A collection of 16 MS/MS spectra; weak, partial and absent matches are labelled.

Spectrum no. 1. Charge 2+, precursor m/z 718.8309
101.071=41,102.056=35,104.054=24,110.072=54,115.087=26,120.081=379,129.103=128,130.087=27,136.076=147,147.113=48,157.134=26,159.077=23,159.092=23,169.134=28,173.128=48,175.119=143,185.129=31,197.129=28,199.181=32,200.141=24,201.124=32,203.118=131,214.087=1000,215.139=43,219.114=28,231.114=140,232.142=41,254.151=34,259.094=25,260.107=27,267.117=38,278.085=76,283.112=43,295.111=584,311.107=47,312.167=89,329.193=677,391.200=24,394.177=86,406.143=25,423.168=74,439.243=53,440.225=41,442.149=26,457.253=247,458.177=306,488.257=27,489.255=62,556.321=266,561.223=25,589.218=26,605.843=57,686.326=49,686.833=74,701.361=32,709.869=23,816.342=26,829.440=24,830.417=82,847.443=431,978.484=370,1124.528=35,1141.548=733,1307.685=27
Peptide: FM(+15.99)YMQYVQPGR isolated at M+1 (secure, 99%)
Assignments:
- Imm-Q, 101.071
- Imm-M, 104.054
- Imm-F, 120.081
- Imm-Y, 136.076
- y1, 175.119
- b2-CH4SO, 231.114
- y2, 232.142
- int. MQ, 260.107
- a2, 267.117
- int. M(+15.99)Y-CO, 283.112
- b2, 295.111
- int. M(+15.99)Y, 311.107
- y3-NH3, 312.167
- y3, 329.193
- int. QYV, 391.200
- b3-CH4SO, 394.177
- int. YMQ, 423.168
- y4-H2O, 439.243
- y4-NH3, 440.225
- int. M(+15.99)YM, 442.149
- y4, 457.253
- b3, 458.177
- y5, 556.321
- a4, 561.223
- b4, 589.218
- p-CH4SO++, 686.326
- p-CH4SO++ M+1, 686.833
- b6-CH4SO, 816.342
- y7-NH3, 830.417
- y7, 847.443
- y8, 978.484
- y9-NH3, 1124.528
- y9, 1141.548

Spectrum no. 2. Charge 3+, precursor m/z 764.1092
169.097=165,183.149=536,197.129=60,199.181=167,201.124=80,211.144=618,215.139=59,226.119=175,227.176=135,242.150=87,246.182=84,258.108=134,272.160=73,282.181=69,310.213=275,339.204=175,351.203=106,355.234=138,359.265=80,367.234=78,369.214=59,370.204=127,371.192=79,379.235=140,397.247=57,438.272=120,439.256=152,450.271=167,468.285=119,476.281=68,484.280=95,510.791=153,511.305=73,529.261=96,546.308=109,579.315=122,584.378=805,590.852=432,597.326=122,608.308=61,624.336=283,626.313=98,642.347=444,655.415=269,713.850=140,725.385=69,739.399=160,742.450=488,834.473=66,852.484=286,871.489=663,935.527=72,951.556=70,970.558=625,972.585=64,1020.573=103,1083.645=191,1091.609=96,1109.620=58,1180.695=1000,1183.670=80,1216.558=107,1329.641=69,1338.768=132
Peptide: ILQESAPIVSAPLVESAPQIVK isolated at M+1 (secure, 99%)
Assignments:
- int. AP, 169.097
- int. PI-CO, 183.149
- a2, 199.181
- int. PI, 211.144
- int. PQ, 226.119
- b2, 227.176
- int. LQ, 242.150
- y2, 246.182
- int. QE, 258.108
- int. API, 282.181
- int. PIV, 310.213
- int. PQI, 339.204
- b3, 355.234
- y3, 359.265
- int. SAPI, 369.214
- int. LQE, 371.192
- int. PIVS, 397.247
- int. PQIV, 438.272
- int. PLVE, 439.256
- int. PIVSA, 468.285
- b4, 484.280
- y5, 584.378
- y11++, 590.852
- int. PLVESA, 597.326
- b6-H2O, 624.336
- b6, 642.347
- y6, 655.415
- b7, 739.399
- y7, 742.450
- b8-H2O, 834.473
- b8, 852.484
- y8, 871.489
- b9, 951.556
- y9, 970.558
- b10-H2O, 1020.573
- y10, 1083.645
- b11-H2O, 1091.609
- b11, 1109.620
- y11, 1180.695
- y13, 1338.768

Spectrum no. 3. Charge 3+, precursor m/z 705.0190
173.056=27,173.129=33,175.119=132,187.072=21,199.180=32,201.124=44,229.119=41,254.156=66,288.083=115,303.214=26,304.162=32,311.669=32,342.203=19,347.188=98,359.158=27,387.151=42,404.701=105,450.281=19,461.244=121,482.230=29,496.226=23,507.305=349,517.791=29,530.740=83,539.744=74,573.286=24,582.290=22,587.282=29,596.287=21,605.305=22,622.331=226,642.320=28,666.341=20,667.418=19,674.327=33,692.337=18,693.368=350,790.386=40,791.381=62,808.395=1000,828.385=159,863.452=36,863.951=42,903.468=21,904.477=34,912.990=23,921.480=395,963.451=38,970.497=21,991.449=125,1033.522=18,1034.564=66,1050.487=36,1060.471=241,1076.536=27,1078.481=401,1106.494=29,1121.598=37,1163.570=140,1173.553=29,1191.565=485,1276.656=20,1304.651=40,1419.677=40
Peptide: DGDVVRGEYSLIDADGFKR isolated at M+1 (secure, 99%)
Assignments:
- b2, 173.056
- int. SL-CO, 173.129
- y1, 175.119
- int. GE, 187.072
- int. SL, 201.124
- int. ID, 229.119
- y4++, 254.156
- b3, 288.083
- y2, 303.214
- y5++, 311.669
- int. LID, 342.203
- y6++, 347.188
- a4, 359.158
- b4, 387.151
- y7++, 404.701
- y3, 450.281
- y8++, 461.244
- b9++, 496.226
- y4, 507.305
- y9++, 517.791
- b10-H2O++, 530.740
- b10++, 539.744
- b11-H2O++, 587.282
- b11++, 596.287
- y5-NH3, 605.305
- y5, 622.331
- b6, 642.320
- y18+++, 666.341
- y6, 693.368
- y7-H2O, 790.386
- y7, 808.395
- b8, 828.385
- y15++, 863.452
- y15++ M+1, 863.951
- y8-H2O, 903.468
- y16-NH3++, 904.477
- y16++, 912.990
- y8, 921.480
- a9, 963.451
- y17++, 970.497
- b9, 991.449
- y9, 1034.564
- a10, 1050.487
- b10-H2O, 1060.471
- b10, 1078.481
- y10, 1121.598
- a11, 1163.570
- b11-H2O, 1173.553
- b11, 1191.565
- a12, 1276.656
- b12, 1304.651
- b13, 1419.677

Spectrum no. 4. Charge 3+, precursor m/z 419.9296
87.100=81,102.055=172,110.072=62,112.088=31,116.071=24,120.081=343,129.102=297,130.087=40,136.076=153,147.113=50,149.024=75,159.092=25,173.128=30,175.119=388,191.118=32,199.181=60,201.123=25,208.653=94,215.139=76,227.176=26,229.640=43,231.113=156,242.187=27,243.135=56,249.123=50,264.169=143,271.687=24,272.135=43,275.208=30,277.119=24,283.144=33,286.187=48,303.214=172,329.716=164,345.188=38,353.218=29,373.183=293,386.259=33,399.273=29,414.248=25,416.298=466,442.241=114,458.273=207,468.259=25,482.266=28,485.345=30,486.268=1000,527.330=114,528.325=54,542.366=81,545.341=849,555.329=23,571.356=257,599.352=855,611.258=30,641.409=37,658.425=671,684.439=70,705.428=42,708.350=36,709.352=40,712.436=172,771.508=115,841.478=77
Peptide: SLLERIEKIR isolated at M+1 (uncertain, 45%) or SLLREIEKIR isolated at M+1 (outside chance, 25%) or ERVTILKIER isolated at M+1 (outside chance, 10%) or something else (outside chance, 20%)
Assignments for the leading candidate:
- Imm-E, 102.055
- Imm-R-NH3, 112.088
- a2, 173.128
- y1, 175.119
- int. LL-CO, 199.181
- b2, 201.123
- y3++, 208.653
- int. LE-CO, 215.139
- int. LL, 227.176
- int. KI, 242.187
- int. LE, 243.135
- y4-H2O++, 264.169
- y5++, 329.716
- y3-NH3, 399.273
- y3, 416.298
- y4-H2O, 527.330
- y4, 545.341
- a5, 571.356
- b5, 599.352
- y5, 658.425
- a6, 684.439
- b6, 712.436
- b7, 841.478

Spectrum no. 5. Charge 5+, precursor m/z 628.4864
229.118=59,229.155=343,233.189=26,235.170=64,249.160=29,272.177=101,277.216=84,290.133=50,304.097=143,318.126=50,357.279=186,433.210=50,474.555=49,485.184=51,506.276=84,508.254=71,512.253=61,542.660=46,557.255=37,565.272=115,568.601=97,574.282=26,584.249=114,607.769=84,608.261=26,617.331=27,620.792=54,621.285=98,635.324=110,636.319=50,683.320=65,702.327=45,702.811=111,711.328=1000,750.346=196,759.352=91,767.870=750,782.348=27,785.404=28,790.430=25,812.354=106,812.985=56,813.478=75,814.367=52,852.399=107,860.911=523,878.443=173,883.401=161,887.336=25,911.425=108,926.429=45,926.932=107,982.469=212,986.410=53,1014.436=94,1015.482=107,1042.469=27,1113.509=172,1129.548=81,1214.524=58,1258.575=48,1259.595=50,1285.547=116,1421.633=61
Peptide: DGMVTMHDVLDAMWLYENHKDESMLR isolated at M+2 (secure, 99%)
Assignments:
- int. LD, 229.118
- int. MW-CO, 290.133
- b3, 304.097
- int. MW, 318.126
- y11+++, 474.555
- int. TMHD, 485.184
- y4, 506.276
- y8++, 508.254
- y12+++, 512.253
- y9++, 565.272
- y13+++, 574.282
- b11++, 607.769
- y10-H2O++, 620.792
- y10-NH3++, 621.285
- y5, 635.324
- y11-H2O++, 702.327
- y11-NH3++, 702.811
- y11++, 711.328
- y6, 750.346
- y12-NH3++, 759.352
- y12++, 767.870
- y13-NH3++, 852.399
- y13++, 860.911
- y7, 878.443
- b8, 887.336
- y14++, 926.429
- y14++ M+1, 926.932
- b9, 986.410
- y9, 1129.548
- b11, 1214.524
- y10, 1258.575
- b12, 1285.547
- y11, 1421.633

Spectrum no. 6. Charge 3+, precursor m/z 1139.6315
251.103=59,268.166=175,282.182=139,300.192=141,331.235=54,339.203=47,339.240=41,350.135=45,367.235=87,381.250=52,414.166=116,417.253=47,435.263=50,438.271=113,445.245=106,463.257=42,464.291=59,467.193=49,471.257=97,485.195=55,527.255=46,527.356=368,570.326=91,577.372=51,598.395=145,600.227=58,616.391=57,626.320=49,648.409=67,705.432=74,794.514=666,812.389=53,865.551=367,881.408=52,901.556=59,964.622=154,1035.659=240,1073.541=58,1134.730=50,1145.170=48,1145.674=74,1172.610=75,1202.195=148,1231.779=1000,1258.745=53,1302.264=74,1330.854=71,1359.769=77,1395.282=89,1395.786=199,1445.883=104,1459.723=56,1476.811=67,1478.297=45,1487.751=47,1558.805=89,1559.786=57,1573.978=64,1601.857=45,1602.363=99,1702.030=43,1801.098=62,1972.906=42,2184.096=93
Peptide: IVSYYADSINGFNAVVQKDVPVAVAPVAPVLAK isolated at M+2 (secure, 99%)
Assignments:
- int. SY, 251.103
- int. PVA, 268.166
- b3-H2O, 282.182
- b3, 300.192
- y3, 331.235
- int. AVAP, 339.203
- int. YAD, 350.135
- int. VPVA, 367.235
- int. APVL, 381.250
- int. SYY, 414.166
- a4, 435.263
- int. PVAVA, 438.271
- b4-H2O, 445.245
- b4, 463.257
- int. PVAPV, 464.291
- int. VQKD, 471.257
- y5, 527.356
- int. PVAPVL, 577.372
- y6, 598.395
- y13++, 616.391
- b5, 626.320
- y8, 794.514
- b7, 812.389
- y9, 865.551
- b8-H2O, 881.408
- y10, 964.622
- y11, 1035.659
- y12, 1134.730
- y23++, 1145.170
- y23++ M+1, 1145.674
- y24++, 1202.195
- y13, 1231.779
- y25++, 1258.745
- y26++, 1302.264
- y14, 1330.854
- y27++, 1359.769
- y28++, 1395.282
- y28++ M+1, 1395.786
- y15, 1445.883
- y29++, 1476.811
- y16, 1573.978
- y31++, 1601.857
- y31++ M+1, 1602.363
- y17, 1702.030
- y18, 1801.098
- b20, 2184.096

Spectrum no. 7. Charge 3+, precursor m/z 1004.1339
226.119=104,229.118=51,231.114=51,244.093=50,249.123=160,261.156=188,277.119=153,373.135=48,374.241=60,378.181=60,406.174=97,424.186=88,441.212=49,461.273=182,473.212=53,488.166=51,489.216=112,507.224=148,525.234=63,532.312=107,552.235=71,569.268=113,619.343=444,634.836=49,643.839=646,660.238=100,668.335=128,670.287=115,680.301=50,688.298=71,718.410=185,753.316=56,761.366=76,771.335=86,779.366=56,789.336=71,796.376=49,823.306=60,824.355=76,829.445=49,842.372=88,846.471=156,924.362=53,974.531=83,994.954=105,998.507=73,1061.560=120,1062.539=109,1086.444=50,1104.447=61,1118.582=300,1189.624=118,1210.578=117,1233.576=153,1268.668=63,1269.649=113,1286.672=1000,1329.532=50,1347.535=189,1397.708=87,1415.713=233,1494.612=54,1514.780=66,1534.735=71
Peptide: EFFTYTADEQDFVEPAGSQQVSASLNK isolated at M+2 (secure, 99%)
Assignments:
- int. PAG, 226.119
- int. VE, 229.118
- int. QD, 244.093
- a2, 249.123
- y2, 261.156
- b2, 277.119
- int. DEQ, 373.135
- y3, 374.241
- b3-H2O, 406.174
- b3, 424.186
- int. PAGSQ, 441.212
- y4, 461.273
- int. DEQD, 488.166
- b4-H2O, 507.224
- b4, 525.234
- y5, 532.312
- int. PAGSQQ, 569.268
- y6, 619.343
- y13-H2O++, 634.836
- y13++, 643.839
- b5-H2O, 670.287
- b5, 688.298
- y7, 718.410
- b6-H2O, 771.335
- y8-NH3, 829.445
- b7-H2O, 842.372
- y8, 846.471
- y9, 974.531
- y10, 1061.560
- b9-H2O, 1086.444
- b9, 1104.447
- y11, 1118.582
- y12, 1189.624
- y23-H2O++, 1233.576
- y13-H2O, 1268.668
- y13-NH3, 1269.649
- y13, 1286.672
- b11-H2O, 1329.532
- b11, 1347.535
- y14-H2O, 1397.708
- y14, 1415.713
- b12, 1494.612
- y15, 1514.780

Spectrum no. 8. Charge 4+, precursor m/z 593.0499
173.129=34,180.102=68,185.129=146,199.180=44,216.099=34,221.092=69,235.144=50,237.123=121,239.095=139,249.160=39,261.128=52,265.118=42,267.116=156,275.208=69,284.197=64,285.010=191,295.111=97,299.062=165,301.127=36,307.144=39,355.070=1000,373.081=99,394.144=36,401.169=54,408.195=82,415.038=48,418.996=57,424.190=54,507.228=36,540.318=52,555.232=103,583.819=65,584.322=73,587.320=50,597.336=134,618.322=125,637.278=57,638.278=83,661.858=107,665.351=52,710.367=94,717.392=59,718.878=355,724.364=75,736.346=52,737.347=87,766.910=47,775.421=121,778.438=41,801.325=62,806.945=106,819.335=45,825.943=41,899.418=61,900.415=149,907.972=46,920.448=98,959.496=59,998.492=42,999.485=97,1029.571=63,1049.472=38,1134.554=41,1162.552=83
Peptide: MYLM(+15.99)YTINENGDRVYTLKK isolated at M+1 (probable, 90%) or M(+15.99)YLMYTINENGDRVYTLKK isolated at M+1 (outside chance, 10%)
Assignments for the leading candidate:
- a2, 267.116
- y2, 275.208
- b2, 295.111
- b3, 408.195
- int. YLM(+15.99), 424.190
- y9++, 540.318
- b4, 555.232
- y10++, 597.336
- y11++, 661.858
- y12-NH3++, 710.367
- y12++, 718.878
- y13-NH3++, 766.910
- y13++, 775.421
- b6-H2O, 801.325
- b6, 819.335
- y14++, 825.943

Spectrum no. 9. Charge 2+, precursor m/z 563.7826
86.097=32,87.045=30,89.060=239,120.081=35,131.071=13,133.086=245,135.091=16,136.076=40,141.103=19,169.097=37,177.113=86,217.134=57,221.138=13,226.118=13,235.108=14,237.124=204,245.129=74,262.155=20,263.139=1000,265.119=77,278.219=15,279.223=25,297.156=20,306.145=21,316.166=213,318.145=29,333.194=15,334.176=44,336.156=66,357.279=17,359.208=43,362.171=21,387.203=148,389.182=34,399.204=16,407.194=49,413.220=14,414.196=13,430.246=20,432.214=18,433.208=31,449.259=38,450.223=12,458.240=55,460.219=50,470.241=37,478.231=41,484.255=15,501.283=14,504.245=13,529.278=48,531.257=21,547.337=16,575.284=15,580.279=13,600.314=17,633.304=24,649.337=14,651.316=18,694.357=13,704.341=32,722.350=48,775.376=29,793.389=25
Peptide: TYAAAPFAAPF (secure, 99%)
Assignments:
- Imm-F, 120.081
- Imm-Y, 136.076
- int. AP-CO, 141.103
- int. AP, 169.097
- int. YA, 235.108
- a2, 237.124
- y2-H2O, 245.129
- y2, 263.139
- b2, 265.119
- int. YAA, 306.145
- y3-H2O, 316.166
- b3-H2O, 318.145
- y3, 334.176
- b3, 336.156
- y4-H2O, 387.203
- b4-H2O, 389.182
- b4, 407.194
- b5-H2O, 460.219
- b5, 478.231
- int. PFAAP, 484.255
- b6, 575.284
- y6, 649.337
- a7, 694.357
- b7-H2O, 704.341
- b7, 722.350
- b8-H2O, 775.376
- b8, 793.389

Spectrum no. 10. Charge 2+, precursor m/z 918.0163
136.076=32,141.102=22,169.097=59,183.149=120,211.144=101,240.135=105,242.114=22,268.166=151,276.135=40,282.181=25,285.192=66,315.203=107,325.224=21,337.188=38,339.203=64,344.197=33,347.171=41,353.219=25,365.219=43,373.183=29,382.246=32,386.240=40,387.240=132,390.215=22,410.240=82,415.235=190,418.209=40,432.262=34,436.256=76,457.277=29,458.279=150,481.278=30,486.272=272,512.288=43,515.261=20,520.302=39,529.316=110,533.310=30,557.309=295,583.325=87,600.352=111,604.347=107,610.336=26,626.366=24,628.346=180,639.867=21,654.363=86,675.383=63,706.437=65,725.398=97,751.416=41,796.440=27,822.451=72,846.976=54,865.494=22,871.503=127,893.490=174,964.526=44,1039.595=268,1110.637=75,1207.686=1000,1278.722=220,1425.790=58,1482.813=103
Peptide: AAPLGFAPAPAPVAFAAPAK (secure, 99%)
Assignments:
- int. AP-CO, 141.102
- int. AP, 169.097
- int. PL-CO, 183.149
- int. PL, 211.144
- b3, 240.135
- int. PLG, 268.166
- int. GFA, 276.135
- int. APL, 282.181
- y3, 315.203
- a4, 325.224
- int. APAP, 337.188
- int. APLG, 339.203
- b4, 353.219
- int. PAPV, 365.219
- a5, 382.246
- y4, 386.240
- b5, 410.240
- int. PLGF, 415.235
- int. PAPVA, 436.256
- y5, 457.277
- int. PLGFA, 486.272
- y11++, 520.302
- a6, 529.316
- int. PAPAPV, 533.310
- b6, 557.309
- int. PLGFAP, 583.325
- a7, 600.352
- y6, 604.347
- b7-H2O, 610.336
- b7, 628.346
- y14++, 639.867
- y7, 675.383
- b8, 725.398
- b9, 796.440
- y18++, 846.976
- a10, 865.494
- y9, 871.503
- b10, 893.490
- b11, 964.526
- y11, 1039.595
- y12, 1110.637
- y13, 1207.686
- y14, 1278.722
- y15, 1425.790
- y16, 1482.813

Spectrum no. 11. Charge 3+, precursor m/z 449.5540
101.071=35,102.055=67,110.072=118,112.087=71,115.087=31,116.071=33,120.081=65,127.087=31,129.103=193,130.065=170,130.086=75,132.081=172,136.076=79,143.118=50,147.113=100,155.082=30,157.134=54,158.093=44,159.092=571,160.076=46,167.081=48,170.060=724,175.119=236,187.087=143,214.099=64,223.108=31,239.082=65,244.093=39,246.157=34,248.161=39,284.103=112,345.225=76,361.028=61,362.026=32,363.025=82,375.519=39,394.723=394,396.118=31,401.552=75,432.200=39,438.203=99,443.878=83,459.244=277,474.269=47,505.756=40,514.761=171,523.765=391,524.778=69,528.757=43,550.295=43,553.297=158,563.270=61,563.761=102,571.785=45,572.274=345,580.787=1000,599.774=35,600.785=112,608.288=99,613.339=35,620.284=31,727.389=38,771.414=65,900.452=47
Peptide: WNEEGTREGIR (secure, 99%)
Assignments:
- Imm-E, 102.055
- Imm-R-NH3, 112.087
- y1-NH3, 158.093
- Imm-W, 159.092
- y1, 175.119
- int. NE, 244.093
- b2-NH3, 284.103
- y3, 345.225
- y7++, 394.723
- p-NH3+++, 443.878
- y8++, 459.244
- y4, 474.269
- y9-H2O++, 514.761
- y9++, 523.765
- y10-H2O++, 571.785
- y10-NH3++, 572.274
- y10++, 580.787
- y5-NH3, 613.339
- y7-NH3, 771.414
- y8-NH3, 900.452

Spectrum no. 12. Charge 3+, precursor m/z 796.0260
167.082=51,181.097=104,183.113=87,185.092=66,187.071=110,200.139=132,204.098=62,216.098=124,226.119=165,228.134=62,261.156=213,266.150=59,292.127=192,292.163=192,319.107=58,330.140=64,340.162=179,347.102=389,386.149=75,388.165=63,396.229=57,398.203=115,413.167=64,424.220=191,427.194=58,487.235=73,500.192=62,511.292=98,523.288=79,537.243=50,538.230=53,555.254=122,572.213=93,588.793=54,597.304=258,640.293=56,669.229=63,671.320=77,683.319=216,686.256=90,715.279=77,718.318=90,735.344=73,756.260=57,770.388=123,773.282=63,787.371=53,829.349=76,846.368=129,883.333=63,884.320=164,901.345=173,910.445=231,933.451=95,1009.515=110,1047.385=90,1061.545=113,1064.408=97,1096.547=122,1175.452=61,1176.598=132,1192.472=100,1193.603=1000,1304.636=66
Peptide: GEC(+57.02)PQNSQYQPSVNLC(+57.02)VYKN isolated at M+1 (secure, 99%)
Assignments:
- int. PS-H2O, 167.082
- int. PS, 185.092
- b2, 187.071
- int. NL-CO, 200.139
- y3-NH3++, 204.098
- int. SQ, 216.098
- int. PQ, 226.119
- int. NL, 228.134
- y2, 261.156
- int. QY, 292.127
- int. YK, 292.163
- a3, 319.107
- int. QNS, 330.140
- int. PQN, 340.162
- b3, 347.102
- int. C(+57.02)PQ, 386.149
- int. NLC(+57.02), 388.165
- int. PSVN, 398.203
- y3, 424.220
- int. PQNS, 427.194
- int. VNLC(+57.02), 487.235
- int. C(+57.02)PQN, 500.192
- int. PSVNL, 511.292
- y4, 523.288
- int. PQNSQ, 555.254
- b5, 572.213
- y10-NH3++, 588.793
- y10++, 597.304
- b6-NH3, 669.229
- int. PSVNLC(+57.02), 671.320
- y5, 683.319
- b6, 686.256
- int. PQNSQY, 718.318
- b7-NH3, 756.260
- b7, 773.282
- b8-H2O, 883.333
- b8-NH3, 884.320
- b8, 901.345
- y7, 910.445
- y8, 1009.515
- b9-NH3, 1047.385
- b9, 1064.408
- y9, 1096.547
- b10-NH3, 1175.452
- b10, 1192.472
- y10, 1193.603
- y11-NH3, 1304.636

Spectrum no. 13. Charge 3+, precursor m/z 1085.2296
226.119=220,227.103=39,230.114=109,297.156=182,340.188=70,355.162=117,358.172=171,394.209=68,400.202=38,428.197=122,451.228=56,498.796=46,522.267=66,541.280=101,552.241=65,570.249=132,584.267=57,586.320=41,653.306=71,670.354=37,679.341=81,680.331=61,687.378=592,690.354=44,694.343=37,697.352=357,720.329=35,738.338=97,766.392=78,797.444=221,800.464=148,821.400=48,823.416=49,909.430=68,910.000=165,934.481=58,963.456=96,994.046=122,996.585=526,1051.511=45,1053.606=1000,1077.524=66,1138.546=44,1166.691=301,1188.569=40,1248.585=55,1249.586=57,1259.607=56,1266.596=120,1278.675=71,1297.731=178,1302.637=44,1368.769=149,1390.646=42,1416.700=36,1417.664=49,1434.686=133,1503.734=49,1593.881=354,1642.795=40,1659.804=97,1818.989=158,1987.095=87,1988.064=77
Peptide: TQQPELPEQSQPAPQPQAMIGPVLPSNLTR isolated at M+1 (secure, 99%)
Assignments:
- int. QP, 226.119
- int. PE, 227.103
- b2, 230.114
- int. QPA, 297.156
- int. PEL, 340.188
- int. QPE, 355.162
- b3, 358.172
- int. QPAP, 394.209
- int. PQAM, 428.197
- int. PQPQ, 451.228
- y9++, 498.796
- int. PQPQA, 522.267
- int. PQAMI, 541.280
- int. PEQSQ, 570.249
- b5, 584.267
- int. PQPQAM, 653.306
- y6-NH3, 670.354
- b6-H2O, 679.341
- b6-NH3, 680.331
- y6, 687.378
- int. PELPEQ, 694.343
- b6, 697.352
- y15++, 797.444
- y7, 800.464
- y17++, 910.000
- y19++, 994.046
- y9, 996.585
- b9, 1051.511
- y10, 1053.606
- b10, 1138.546
- y11, 1166.691
- b11-H2O, 1248.585
- b11-H2O M+1, 1249.586
- b11, 1266.596
- y24++, 1278.675
- y12, 1297.731
- y13, 1368.769
- b13-NH3, 1417.664
- b13, 1434.686
- y15, 1593.881
- b15, 1659.804
- y17, 1818.989
- y19, 1987.095

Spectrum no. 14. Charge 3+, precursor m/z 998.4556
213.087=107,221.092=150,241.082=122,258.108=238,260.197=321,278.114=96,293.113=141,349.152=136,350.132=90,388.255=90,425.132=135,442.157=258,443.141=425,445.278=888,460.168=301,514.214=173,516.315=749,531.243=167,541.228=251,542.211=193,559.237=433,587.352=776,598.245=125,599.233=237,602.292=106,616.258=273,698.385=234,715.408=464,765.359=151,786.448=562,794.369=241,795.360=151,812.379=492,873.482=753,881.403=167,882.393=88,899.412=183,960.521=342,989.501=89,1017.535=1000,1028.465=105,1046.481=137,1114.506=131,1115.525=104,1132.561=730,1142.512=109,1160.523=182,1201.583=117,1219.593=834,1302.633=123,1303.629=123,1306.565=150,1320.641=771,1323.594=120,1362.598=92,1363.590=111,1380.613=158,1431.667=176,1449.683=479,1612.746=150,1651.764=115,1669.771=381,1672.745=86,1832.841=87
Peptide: QESDVGPVSFNYGYETSDGSSAQAAGQLK isolated at M+1 (secure, 99%)
Assignments:
- int. YG, 221.092
- b2-NH3, 241.082
- b2, 258.108
- y2, 260.197
- int. NY, 278.114
- int. YE, 293.113
- int. SFN, 349.152
- int. GYE, 350.132
- y3, 388.255
- b4-H2O, 442.157
- b4-NH3, 443.141
- y4, 445.278
- b4, 460.168
- y5, 516.315
- a5, 531.243
- b5-H2O, 541.228
- b5-NH3, 542.211
- b5, 559.237
- y6, 587.352
- b6-H2O, 598.245
- b6-NH3, 599.233
- b6, 616.258
- y7-NH3, 698.385
- y7, 715.408
- y8, 786.448
- b8-H2O, 794.369
- b8-NH3, 795.360
- b8, 812.379
- y9, 873.482
- b9-H2O, 881.403
- b9-NH3, 882.393
- b9, 899.412
- y10, 960.521
- y11, 1017.535
- b10-H2O, 1028.465
- b10, 1046.481
- y12-NH3, 1115.525
- y12, 1132.561
- b11-H2O, 1142.512
- b11, 1160.523
- y13-H2O, 1201.583
- y13, 1219.593
- y14-H2O, 1302.633
- y14-H2O M+1, 1303.629
- b12-NH3, 1306.565
- y14, 1320.641
- b12, 1323.594
- b13-H2O, 1362.598
- b13-NH3, 1363.590
- b13, 1380.613
- y15-H2O, 1431.667
- y15, 1449.683
- y16, 1612.746
- y17-H2O, 1651.764
- y17, 1669.771
- y18, 1832.841

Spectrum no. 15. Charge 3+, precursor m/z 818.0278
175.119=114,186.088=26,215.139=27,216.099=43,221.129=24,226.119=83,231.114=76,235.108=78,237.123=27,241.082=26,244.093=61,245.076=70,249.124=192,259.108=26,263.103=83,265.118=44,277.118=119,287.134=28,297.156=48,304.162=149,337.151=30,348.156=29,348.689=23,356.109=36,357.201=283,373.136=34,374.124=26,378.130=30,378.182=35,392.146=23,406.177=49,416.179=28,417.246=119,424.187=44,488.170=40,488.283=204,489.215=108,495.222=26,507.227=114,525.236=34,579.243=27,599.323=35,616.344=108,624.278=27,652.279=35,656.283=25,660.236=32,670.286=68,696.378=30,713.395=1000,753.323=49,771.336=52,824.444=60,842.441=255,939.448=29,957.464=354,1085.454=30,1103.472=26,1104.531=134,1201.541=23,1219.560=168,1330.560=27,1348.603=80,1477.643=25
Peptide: EFFTYTANEEDFDEPQALER isolated at M+1 (secure, 99%)
Assignments:
- y1, 175.119
- int. AN, 186.088
- int. NE-CO, 216.099
- int. PQ, 226.119
- int. DF-CO, 235.108
- int. TY-CO, 237.123
- int. NE, 244.093
- int. ED, 245.076
- a2, 249.124
- b2-H2O, 259.108
- int. DF, 263.103
- int. TY, 265.118
- b2, 277.118
- y2-NH3, 287.134
- int. PQA, 297.156
- y2, 304.162
- y6-NH3++, 348.689
- y6++, 357.201
- int. NEE, 373.136
- int. DFD, 378.130
- int. EDF, 392.146
- b3-H2O, 406.177
- int. TANE, 416.179
- y3, 417.246
- b3, 424.187
- y4, 488.283
- b4-H2O, 507.227
- b4, 525.236
- y5, 616.344
- b5-H2O, 670.286
- y6, 713.395
- b6-H2O, 771.336
- y7, 842.441
- y8-H2O, 939.448
- y8, 957.464
- b9-H2O, 1085.454
- b9, 1103.472
- y9, 1104.531
- y10-H2O, 1201.541
- y10, 1219.560
- y11, 1348.603
- y12, 1477.643

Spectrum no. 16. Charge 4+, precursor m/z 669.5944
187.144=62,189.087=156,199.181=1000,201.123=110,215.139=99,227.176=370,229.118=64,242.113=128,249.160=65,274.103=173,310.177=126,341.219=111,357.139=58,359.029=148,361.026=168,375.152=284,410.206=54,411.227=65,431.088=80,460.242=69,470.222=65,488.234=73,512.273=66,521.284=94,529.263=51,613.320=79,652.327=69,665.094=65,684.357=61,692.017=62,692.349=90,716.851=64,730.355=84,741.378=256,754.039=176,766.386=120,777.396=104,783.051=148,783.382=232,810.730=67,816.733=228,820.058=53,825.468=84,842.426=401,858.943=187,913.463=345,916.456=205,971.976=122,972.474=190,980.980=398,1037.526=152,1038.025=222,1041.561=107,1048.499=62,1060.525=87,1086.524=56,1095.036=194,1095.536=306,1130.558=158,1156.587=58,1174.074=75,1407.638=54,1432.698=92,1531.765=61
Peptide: LLTSADIEDGKVEFDKATGATTTYK isolated at M+1 (secure, 99%)
Assignments:
- int. LT-CO, 187.144
- int. TS, 189.087
- a2, 199.181
- int. DI-CO, 201.123
- int. LT, 215.139
- b2, 227.176
- int. DI, 229.118
- int. SAD, 274.103
- y2, 310.177
- int. TSAD, 375.152
- y3, 411.227
- y4, 512.273
- y10++, 521.284
- y5, 613.320
- y12++, 652.327
- y6, 684.357
- y19+++, 692.017
- y19+++ M+1, 692.349
- y13++, 716.851
- y20+++, 730.355
- y7, 741.378
- y21+++, 754.039
- y14++, 766.386
- y22+++, 783.051
- y22+++ M+1, 783.382
- y23+++, 816.733
- y8, 842.426
- y16++, 858.943
- y9, 913.463
- y17++, 916.456
- y18-H2O++, 971.976
- y18-NH3++, 972.474
- y18++, 980.980
- y19++, 1037.526
- y19++ M+1, 1038.025
- y10, 1041.561
- y20-NH3++, 1086.524
- y20++, 1095.036
- y20++ M+1, 1095.536
- y21++, 1130.558
- y11, 1156.587
- y22++, 1174.074
- y13, 1432.698
- y14, 1531.765

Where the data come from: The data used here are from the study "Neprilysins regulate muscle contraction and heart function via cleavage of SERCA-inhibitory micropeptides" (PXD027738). Organism(s): Drosophila melanogaster. The study asks how the Drosophila endopeptidase Neprilysin 4 (Nep4) regulates SERCA-inhibitory Sarcolamban micropeptides, and through them muscle contraction and heart function. In this dataset, anti-GFP pull-downs from third instar larvae expressing GFP-tagged Nep4 in muscle were run to find interaction partners. Label-free quantification was planned against GFP-only control genotypes. Conditions of this sample: material: third instar larvae; genotype: mef2-Gal4 > UAS-Nep4A::roGFP (muscle overexpression of GFP-tagged Nep4); treatment: bait: Nep4A::roGFP; extract: anti-GFP pull-down, on-bead tryptic digest. Enzyme: trypsin. For these measurements the instrument was Q Exactive.